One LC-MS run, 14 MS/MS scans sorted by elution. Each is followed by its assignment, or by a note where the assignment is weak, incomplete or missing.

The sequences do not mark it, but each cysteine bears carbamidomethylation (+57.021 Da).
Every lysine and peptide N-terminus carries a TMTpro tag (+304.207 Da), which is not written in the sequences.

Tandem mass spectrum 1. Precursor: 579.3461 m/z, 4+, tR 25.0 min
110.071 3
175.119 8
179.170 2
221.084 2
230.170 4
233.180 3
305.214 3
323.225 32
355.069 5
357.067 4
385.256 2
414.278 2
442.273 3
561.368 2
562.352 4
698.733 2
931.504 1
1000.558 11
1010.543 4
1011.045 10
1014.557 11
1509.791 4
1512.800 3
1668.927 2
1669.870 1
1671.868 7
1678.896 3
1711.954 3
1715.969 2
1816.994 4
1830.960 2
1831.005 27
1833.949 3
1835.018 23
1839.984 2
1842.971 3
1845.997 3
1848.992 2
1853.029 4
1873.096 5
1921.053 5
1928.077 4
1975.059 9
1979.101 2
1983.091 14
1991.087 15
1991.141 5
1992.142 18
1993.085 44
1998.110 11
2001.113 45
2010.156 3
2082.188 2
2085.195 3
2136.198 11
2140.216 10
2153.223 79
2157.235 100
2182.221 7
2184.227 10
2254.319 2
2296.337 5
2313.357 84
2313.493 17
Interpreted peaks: no assignments
Proposed peptide: no reliable match

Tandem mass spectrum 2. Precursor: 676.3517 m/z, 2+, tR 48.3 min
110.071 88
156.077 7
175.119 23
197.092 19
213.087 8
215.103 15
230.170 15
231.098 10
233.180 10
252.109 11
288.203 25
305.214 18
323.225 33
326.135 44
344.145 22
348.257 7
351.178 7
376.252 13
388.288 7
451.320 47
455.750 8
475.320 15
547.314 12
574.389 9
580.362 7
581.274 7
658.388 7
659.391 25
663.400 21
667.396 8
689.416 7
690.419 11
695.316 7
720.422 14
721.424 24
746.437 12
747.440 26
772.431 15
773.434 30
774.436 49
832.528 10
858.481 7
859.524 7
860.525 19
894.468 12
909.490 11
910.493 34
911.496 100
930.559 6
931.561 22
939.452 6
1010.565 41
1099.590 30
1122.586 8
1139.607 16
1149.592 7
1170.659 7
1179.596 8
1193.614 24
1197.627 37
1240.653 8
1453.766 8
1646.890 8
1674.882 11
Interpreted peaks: no assignments
Proposed peptide: none found

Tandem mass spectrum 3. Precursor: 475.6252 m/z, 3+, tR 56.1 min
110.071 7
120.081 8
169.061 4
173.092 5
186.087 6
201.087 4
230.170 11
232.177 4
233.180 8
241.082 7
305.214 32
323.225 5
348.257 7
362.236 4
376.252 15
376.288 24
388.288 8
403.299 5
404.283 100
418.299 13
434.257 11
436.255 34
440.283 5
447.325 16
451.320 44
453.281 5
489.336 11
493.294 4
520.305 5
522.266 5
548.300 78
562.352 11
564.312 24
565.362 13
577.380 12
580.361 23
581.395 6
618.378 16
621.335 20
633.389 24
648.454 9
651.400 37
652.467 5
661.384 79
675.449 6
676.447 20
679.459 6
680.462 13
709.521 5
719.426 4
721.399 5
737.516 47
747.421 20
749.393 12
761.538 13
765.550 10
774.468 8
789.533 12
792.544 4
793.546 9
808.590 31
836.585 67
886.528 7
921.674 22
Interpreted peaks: y1 +K (451.320), y2 +E (580.361), y3 +A (651.400), b1 +E (434.257), b2 +N (548.300), b3 +L (661.384), b4 +L (774.468), y2-H2O (562.352), a2 (520.305), a3 (633.389), cleaved tag (305.214)
Proposed peptide: ENLLAEK
Confidence: 0.65
Alternative assignments: QDLLAEK (prob. 0.25)
More than one sequence is compatible with the scan.

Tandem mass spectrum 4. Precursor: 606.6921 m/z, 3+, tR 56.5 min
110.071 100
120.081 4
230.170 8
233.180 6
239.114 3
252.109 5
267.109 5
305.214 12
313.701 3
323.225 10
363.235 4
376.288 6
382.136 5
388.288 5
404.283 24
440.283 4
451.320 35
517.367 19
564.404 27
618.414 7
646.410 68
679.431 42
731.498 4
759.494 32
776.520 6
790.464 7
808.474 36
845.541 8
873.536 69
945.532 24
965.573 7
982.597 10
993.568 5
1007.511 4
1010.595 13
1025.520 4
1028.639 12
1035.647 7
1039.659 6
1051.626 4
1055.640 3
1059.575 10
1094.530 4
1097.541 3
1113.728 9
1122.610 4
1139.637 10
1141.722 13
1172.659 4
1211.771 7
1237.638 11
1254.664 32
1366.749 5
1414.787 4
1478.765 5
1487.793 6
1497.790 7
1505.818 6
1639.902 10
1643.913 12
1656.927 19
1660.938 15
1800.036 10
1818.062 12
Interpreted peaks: y1 +K (451.320), y2 +L (564.404), y8 (1172.659), y10 +IE (1414.787), b1 +V (404.283), b2 +I (517.367), b3 +E (646.410), b9 (1254.664), a1 (376.288), a3 (618.414), prec (1818.062), immonium H (110.071), cleaved tag (305.214)
Proposed peptide: VIEGPTHSELK
Confidence: 0.50

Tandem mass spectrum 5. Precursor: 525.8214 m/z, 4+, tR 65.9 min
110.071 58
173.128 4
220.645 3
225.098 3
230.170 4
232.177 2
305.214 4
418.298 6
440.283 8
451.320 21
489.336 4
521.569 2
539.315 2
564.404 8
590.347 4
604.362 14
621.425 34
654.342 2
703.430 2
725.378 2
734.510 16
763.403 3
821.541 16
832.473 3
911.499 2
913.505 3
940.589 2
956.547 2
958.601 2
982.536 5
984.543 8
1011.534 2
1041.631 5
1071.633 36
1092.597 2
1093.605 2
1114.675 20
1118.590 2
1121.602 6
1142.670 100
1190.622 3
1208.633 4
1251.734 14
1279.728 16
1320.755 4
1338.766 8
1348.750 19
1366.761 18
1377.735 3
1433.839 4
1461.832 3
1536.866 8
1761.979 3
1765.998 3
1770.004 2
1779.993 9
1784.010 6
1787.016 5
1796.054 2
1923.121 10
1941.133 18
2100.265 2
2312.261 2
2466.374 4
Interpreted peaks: y1 +K (451.320), y2 +I (564.404), y3 +G (621.425), y4 +L (734.510), b9 (1366.761), b11 +LG (1536.866), b9-H2O (1348.750), b10-H2O (1461.832), a9 (1338.766), prec-NH3++++ (521.569), prec (2100.265), cleaved tag (305.214)
Proposed peptide: FAARPIFCVLGIK
Confidence: 0.75

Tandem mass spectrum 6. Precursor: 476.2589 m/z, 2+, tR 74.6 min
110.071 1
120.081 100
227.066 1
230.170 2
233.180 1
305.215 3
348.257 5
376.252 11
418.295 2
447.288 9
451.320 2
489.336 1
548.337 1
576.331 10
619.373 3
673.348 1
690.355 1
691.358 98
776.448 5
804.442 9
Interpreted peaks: no assignments
Proposed peptide: not identified

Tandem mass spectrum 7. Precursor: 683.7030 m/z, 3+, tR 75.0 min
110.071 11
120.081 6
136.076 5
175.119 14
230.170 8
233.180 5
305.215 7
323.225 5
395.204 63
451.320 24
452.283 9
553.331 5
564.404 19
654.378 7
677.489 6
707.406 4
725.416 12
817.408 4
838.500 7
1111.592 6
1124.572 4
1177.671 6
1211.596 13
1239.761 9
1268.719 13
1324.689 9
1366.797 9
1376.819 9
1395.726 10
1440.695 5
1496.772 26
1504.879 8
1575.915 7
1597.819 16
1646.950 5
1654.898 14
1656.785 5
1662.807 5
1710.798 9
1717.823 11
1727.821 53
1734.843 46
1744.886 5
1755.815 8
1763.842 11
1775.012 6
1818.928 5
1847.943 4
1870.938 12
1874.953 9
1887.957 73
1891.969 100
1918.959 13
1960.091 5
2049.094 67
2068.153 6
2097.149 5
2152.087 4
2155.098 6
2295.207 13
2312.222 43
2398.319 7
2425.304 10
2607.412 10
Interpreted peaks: no assignments
Proposed peptide: unidentified

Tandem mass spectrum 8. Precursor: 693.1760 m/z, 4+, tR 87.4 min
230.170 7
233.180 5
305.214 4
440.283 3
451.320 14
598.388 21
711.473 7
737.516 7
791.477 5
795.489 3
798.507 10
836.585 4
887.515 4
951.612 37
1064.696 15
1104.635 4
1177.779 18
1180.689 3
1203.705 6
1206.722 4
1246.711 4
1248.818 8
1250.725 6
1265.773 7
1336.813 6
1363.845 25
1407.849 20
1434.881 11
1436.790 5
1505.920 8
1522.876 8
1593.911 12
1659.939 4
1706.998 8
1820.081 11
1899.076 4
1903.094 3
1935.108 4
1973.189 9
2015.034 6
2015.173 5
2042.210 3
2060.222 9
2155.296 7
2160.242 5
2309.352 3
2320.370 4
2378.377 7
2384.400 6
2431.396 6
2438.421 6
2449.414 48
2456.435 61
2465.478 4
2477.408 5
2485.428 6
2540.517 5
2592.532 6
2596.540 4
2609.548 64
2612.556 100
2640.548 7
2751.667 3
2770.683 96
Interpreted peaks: no assignments
Proposed peptide: unknown

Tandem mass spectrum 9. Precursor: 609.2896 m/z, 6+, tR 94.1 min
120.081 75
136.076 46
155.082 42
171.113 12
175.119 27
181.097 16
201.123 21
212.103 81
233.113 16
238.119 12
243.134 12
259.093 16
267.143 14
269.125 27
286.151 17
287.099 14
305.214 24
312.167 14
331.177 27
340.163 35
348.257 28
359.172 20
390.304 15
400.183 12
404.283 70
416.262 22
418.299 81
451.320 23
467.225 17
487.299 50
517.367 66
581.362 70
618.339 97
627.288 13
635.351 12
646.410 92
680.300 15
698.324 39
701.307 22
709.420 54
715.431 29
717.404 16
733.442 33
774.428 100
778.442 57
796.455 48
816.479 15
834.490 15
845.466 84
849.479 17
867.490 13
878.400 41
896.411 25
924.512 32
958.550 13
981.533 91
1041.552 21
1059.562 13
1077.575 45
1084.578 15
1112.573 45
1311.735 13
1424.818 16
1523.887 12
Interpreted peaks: y2 +VD (233.113), b1 +L (418.299), b2 +Y (581.362), b3 +Q (709.420), b4 +S (796.455), b5 +A (867.490), b6 +G (924.512), b7 +G (981.533), b8 +M (1112.573), b4-H2O (778.442), b5-H2O (849.479), a1 (390.304), a8 (1084.578), int(PGG) (212.103), int(PGGG) (269.125), int(PGGGA) (340.163), int(PGGF) (359.172), int(PPSGGA) (467.225), immonium F (120.081), immonium Y (136.076), cleaved tag (305.214)
Proposed peptide: LYQSAGGMPGGMPGGFPGGGAPPSGGASSGPTIEEVD
Confidence: 0.90

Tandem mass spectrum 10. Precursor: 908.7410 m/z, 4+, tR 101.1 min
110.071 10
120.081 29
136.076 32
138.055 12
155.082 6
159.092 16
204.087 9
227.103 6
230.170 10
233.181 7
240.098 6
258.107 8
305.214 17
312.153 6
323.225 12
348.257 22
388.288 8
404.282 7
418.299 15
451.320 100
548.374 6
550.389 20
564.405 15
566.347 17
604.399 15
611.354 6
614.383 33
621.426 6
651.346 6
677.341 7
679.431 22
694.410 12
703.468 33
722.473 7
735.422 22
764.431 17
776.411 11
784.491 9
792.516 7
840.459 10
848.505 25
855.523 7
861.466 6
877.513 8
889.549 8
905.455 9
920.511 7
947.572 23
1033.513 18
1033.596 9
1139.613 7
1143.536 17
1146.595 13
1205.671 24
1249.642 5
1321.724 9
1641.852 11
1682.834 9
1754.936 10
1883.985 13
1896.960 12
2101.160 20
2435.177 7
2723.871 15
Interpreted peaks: y1 +K (451.320), y2 +D (566.347), y3 +L (679.431), y4 +L (792.516), y17 (2101.160), b3 +QDE (677.341), b4 +V (776.411), b5 +E (905.455), b6 +Q (1033.513), b7 +L (1146.595), cleaved tag (305.214)
Proposed peptide: QDEVEQLQASVPPDSVPSLQSMGLLLDK
Confidence: 0.90

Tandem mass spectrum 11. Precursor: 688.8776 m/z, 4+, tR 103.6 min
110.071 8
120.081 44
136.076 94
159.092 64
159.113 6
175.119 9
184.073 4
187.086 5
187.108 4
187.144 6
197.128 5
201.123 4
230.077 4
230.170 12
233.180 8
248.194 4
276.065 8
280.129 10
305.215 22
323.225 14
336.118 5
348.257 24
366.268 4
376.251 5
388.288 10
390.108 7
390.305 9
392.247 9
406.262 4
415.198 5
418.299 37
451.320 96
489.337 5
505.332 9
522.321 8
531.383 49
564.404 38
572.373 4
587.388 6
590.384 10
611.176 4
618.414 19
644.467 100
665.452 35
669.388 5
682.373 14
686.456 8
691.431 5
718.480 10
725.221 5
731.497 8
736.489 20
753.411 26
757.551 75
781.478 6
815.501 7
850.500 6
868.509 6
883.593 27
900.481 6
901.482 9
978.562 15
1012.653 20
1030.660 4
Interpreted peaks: y1 +K (451.320), y2 +L (564.404), y3 +T (665.452), y4 +A (736.489), b1 +L (418.299), b2 +I (531.383), b3 +L (644.467), b4 +L (757.551), b6 +WS (1030.660), y4-H2O (718.480), b6-H2O (1012.653), a1 (390.305), int(SV-CO) (159.113), int(SV) (187.108), int(DN) (230.077), int(DC) (276.065), int(YGD) (336.118), int(CDN) (390.108), immonium Y (136.076), immonium W (159.092), cleaved tag (305.215)
Proposed peptide: LILLWSVYGDCDNYATLK
Confidence: 0.99

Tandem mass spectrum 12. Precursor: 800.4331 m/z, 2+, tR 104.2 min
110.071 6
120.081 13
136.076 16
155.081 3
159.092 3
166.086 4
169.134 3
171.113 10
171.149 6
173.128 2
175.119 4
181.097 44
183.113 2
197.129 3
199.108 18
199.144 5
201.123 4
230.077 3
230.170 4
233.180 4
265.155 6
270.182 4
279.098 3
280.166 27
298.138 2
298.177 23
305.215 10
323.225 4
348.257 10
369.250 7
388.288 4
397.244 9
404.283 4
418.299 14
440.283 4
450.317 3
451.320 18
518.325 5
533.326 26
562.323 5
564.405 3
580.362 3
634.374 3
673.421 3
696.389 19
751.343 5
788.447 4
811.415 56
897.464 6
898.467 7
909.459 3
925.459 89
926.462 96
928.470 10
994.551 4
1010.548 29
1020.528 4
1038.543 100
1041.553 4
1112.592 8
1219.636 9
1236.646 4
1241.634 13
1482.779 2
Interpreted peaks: no assignments
Proposed peptide: unidentified

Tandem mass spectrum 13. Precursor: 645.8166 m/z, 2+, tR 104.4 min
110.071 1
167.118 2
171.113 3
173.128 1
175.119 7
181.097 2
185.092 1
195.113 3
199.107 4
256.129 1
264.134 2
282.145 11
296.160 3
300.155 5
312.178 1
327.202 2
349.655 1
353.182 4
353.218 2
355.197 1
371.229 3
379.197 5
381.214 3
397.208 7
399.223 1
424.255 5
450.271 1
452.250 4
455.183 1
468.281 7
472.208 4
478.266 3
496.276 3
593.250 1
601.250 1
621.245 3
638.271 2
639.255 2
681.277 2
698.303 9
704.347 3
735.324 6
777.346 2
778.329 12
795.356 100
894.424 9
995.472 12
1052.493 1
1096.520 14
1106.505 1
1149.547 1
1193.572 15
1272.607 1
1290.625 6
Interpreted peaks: no assignments
Proposed peptide: unidentified

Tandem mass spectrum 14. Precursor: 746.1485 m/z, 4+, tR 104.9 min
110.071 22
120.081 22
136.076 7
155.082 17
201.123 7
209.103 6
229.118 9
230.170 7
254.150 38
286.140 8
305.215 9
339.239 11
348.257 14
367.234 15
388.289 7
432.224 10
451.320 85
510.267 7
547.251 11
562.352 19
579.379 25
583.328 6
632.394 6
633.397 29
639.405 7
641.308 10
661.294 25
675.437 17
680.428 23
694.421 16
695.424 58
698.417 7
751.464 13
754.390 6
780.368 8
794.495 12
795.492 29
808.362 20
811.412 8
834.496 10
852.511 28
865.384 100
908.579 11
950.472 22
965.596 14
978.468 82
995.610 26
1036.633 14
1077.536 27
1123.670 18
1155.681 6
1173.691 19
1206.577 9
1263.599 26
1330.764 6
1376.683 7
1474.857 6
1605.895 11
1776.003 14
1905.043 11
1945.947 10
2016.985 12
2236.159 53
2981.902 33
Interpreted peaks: no assignments
Proposed peptide: not identified

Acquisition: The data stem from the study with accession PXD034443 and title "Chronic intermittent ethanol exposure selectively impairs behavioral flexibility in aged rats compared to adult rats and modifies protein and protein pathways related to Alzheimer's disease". Biological source: Rattus norvegicus. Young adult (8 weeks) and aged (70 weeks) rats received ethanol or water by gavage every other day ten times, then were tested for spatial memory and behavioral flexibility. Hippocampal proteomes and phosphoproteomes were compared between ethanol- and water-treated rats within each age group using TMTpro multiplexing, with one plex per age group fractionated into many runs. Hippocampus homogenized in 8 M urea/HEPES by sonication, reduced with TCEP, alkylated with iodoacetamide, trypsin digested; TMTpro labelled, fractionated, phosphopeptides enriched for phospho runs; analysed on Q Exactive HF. Conditions of this sample: material: hippocampus; time: aged (70 weeks old at start); tmt mix: ethanol gavage and water gavage rats; fraction: 1. The proteins were cleaved with trypsin. Measured on Q Exactive HF.